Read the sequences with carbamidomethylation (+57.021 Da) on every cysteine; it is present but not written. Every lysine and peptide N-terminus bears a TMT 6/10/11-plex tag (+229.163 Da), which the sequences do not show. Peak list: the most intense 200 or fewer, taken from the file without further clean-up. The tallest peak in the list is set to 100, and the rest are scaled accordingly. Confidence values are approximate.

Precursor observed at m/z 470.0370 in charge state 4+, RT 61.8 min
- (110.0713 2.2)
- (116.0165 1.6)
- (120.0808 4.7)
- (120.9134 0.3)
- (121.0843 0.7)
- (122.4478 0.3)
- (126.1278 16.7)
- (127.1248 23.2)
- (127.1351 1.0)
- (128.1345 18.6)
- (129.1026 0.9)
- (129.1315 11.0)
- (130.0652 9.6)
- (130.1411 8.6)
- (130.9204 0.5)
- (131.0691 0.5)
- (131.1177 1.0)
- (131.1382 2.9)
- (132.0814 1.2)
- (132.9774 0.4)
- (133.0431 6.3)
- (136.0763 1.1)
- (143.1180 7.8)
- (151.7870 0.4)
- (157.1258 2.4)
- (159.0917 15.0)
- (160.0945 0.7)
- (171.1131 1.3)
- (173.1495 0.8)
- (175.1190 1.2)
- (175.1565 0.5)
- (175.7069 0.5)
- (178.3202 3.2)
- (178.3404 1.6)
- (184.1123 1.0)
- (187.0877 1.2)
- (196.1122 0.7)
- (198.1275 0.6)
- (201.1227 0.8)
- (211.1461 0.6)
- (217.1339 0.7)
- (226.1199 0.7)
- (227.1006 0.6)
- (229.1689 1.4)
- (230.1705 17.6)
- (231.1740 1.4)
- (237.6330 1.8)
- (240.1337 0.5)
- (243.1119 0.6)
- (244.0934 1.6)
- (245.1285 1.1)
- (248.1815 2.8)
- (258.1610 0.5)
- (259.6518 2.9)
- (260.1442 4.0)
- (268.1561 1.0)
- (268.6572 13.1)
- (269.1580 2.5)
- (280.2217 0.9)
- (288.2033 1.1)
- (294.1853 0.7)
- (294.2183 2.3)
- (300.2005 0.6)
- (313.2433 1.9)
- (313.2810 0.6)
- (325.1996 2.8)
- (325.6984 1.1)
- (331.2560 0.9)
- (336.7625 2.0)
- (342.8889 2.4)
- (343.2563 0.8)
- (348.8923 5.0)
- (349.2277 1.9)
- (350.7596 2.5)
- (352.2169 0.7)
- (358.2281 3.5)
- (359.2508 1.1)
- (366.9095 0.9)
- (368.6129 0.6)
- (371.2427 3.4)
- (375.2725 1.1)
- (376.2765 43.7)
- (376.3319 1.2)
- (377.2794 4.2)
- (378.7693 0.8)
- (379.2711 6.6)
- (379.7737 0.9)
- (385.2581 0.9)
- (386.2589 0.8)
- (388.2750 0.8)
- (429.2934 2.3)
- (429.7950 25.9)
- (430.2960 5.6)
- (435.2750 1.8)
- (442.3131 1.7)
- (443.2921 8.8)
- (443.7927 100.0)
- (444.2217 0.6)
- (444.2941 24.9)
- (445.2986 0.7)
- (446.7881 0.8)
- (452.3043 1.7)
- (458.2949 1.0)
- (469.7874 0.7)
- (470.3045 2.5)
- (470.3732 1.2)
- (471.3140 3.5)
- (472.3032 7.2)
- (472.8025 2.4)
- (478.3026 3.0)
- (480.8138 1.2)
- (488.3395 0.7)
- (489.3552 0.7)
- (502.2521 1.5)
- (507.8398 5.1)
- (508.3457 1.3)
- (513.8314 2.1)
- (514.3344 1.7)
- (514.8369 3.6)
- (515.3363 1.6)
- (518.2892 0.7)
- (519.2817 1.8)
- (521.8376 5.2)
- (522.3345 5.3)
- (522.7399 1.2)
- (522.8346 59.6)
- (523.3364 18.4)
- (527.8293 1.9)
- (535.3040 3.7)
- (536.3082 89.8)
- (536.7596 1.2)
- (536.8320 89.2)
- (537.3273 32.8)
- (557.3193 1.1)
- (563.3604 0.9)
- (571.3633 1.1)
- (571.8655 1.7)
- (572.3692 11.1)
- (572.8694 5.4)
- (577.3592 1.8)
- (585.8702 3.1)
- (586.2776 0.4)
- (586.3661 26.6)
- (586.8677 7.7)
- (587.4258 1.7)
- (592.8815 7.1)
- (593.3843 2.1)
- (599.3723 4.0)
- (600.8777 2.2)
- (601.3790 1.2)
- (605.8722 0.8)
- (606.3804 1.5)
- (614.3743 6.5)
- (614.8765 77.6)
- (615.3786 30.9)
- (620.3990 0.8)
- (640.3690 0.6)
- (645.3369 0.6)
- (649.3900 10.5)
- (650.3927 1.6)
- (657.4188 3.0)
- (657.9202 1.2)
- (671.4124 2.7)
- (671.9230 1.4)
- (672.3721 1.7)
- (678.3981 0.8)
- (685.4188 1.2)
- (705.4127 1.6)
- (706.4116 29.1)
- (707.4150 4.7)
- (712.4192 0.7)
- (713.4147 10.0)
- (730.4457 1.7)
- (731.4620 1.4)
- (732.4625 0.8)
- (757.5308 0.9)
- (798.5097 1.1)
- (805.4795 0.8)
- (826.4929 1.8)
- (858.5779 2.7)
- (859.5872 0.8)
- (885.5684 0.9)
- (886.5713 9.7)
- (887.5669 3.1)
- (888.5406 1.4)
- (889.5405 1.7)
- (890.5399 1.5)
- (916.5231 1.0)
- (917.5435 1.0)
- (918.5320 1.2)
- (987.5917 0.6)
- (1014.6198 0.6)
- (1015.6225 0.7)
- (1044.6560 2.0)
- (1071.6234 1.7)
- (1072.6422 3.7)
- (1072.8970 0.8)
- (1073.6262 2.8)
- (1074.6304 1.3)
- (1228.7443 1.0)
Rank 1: KLGEWVGLCK
Estimated probability: 0.99
Not ruled out: none
PTMs: only the fixed ones | Intensity explained: 64% | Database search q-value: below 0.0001 | Taxon: Homo sapiens | Measured neutral mass: 1876.119 Da
Peak annotations:
ion	m/z
tag reporter	126.1278
tag reporter	127.1248
tag reporter	127.1351
tag reporter	128.1345
tag reporter	129.1315
tag reporter	130.1411
tag reporter	131.1382
Imm-C(cam)	133.0431
int. LG-CO	143.1180
Imm-W	159.0917
Imm-W iso1	160.0945
int. LG	171.1131
cleaved tag	230.1705
cleaved tag iso1	231.1740
y2-NH3^2	260.1442
y2^2	268.6572
y2^2 iso1	269.1580
b1^2	294.2183
y3^2	325.1996
y3^2 iso1	325.6984
b2^2	350.7596
y1-NH3	359.2508
y1	376.2765
y1 iso1	377.2794
b3^2	379.2711
b3^2 iso1	379.7737
b4-NH3^2	435.2750
b4^2	443.7927
b4^2 iso1	444.2941
y2-NH3	519.2817
b5-H2O^2	527.8293
y2	536.3082
b5^2	536.8320
b6-H2O^2	577.3592
b6^2	586.3661
b6^2 iso1	586.8677
b1	587.4258
b7-H2O^2	605.8722
b7^2	614.8765
b7^2 iso1	615.3786
y3	649.3900
y3 iso1	650.3927
b8^2	671.4124
y4	706.4116
y4 iso1	707.4150
b3	757.5308
y5	805.4795
a4	858.5779
a4 iso1	859.5872
b4	886.5713
b4 iso1	887.5669
b7	1228.7443

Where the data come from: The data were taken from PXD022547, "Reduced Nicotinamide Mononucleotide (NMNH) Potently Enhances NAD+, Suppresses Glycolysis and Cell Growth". Sample: Homo sapiens. Digestion enzyme: trypsin. MS/MS on Orbitrap Fusion Lumos, fragmentation by HCD.